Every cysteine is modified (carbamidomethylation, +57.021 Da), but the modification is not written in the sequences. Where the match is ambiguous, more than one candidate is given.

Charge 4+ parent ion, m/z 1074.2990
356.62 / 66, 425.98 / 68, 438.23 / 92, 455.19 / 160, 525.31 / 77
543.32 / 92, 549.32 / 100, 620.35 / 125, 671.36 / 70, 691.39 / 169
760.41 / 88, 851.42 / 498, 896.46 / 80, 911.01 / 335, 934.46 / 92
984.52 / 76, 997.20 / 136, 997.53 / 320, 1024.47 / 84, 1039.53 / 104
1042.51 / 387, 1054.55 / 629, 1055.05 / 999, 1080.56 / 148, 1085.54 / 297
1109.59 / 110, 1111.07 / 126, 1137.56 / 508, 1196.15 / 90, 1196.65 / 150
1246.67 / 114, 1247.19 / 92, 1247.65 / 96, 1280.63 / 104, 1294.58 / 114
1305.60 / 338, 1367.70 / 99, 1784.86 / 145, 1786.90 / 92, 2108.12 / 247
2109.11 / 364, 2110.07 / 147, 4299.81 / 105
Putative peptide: GHLQIAACPNQDPLQGTTGLIPLLGIDVWEHAYYLQYK via the M+1 peak
Chance of being right: 80%
Runners-up: GHLQIAACPNQDPLQ[+0.9840]GTTGLIPLLGIDVWEHAYYLQYK 10%
The 1 Da shift has two readings: isotope or deamidation.
Organism: Homo sapiens
Peaks accounted for (top candidate): 438.23 [y3 +QYK] | 1085.54 [y8] | 1784.86 [y14] | 2108.12 [y17 +PLL] | 1054.55 [y17++] | 1111.07 [y18++ +I] | 1196.15 [y20++ +GL] | 1246.67 [y21++ +T] | 549.32 [b5] | 620.35 [b6 +A] | 691.39 [b7 +A] | 851.42 [b8 +C] | 1305.60 [b12] | 997.53 [y16-NH3++] | 2110.07 [y37-NH3++] | 455.19 [PNQD internal] | 1055.05 [y17++ M+1] | 1196.65 [y20++ M+1] | 2109.11 [y17 M+1]

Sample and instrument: Sample species: Homo sapiens. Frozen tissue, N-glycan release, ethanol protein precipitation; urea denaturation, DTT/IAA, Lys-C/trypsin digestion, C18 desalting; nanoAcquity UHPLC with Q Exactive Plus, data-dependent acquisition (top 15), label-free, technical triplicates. Sample details: material: lung tissue; clinical group: lung adenocarcinoma tumor; method: nanoLC-MS/MS, Q Exactive Plus, data-dependent, label-free. The proteins were cleaved with trypsin. Fragmentation used: HCD.